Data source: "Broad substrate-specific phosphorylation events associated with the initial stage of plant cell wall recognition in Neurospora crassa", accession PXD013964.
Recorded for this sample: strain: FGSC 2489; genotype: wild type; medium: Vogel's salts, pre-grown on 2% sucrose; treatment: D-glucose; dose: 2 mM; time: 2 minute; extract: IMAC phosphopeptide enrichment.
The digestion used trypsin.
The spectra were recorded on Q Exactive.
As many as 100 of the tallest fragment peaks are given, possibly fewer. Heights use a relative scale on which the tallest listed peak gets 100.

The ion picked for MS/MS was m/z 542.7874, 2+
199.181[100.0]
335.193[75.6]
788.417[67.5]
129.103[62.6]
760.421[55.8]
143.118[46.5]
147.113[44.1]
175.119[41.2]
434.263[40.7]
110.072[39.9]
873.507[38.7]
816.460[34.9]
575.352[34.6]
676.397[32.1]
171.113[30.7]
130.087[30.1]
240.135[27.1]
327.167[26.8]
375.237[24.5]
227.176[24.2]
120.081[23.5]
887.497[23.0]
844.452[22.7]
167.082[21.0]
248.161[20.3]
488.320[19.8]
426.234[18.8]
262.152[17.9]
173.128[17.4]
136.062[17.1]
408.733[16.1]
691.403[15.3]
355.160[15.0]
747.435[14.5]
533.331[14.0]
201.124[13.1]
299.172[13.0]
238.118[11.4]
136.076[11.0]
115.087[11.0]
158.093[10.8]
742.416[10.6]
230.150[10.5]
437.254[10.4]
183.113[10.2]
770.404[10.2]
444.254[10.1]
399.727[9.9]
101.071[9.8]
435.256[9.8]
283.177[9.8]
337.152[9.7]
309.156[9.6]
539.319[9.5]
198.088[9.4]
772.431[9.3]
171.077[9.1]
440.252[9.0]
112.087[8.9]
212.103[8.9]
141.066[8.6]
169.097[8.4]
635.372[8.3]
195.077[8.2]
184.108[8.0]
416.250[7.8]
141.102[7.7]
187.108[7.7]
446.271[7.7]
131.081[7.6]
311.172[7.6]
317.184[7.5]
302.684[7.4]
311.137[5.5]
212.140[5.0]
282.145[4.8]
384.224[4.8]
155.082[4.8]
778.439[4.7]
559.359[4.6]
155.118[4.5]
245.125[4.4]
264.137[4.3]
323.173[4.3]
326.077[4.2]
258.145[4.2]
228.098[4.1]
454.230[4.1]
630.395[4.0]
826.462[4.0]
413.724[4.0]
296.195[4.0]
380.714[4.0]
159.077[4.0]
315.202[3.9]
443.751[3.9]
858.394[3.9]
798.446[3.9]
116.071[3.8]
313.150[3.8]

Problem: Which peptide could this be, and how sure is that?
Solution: ILS[Phospho]GTVVSTK, probability 99%

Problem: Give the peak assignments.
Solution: 147.113 y1, 248.161 y2, 335.193 y3, 434.263 y4, 533.331 y5, 691.403 y7, 858.394 y8, 227.176 b2, 129.103 y1-H2O, 130.087 y1-NH3, 230.150 y2-H2O, 317.184 y3-H2O, 416.250 y4-H2O, 760.421 y8-H3PO4, 380.714 y8-H3PO4 2+, 873.507 y9-H3PO4, 437.254 y9-H3PO4 2+, 296.195 b3-H3PO4, 199.181 a2, 240.135 internal GTV-H2O, 258.145 internal GTV, 326.077 internal S[Phospho]GT

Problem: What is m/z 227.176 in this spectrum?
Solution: m/z 227.176 corresponds to b2, i.e. the first 2 residues (IL), charge 1+.

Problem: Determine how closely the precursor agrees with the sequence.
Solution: Referenced to the computed m/z of 542.7861, the error is +2.4 ppm.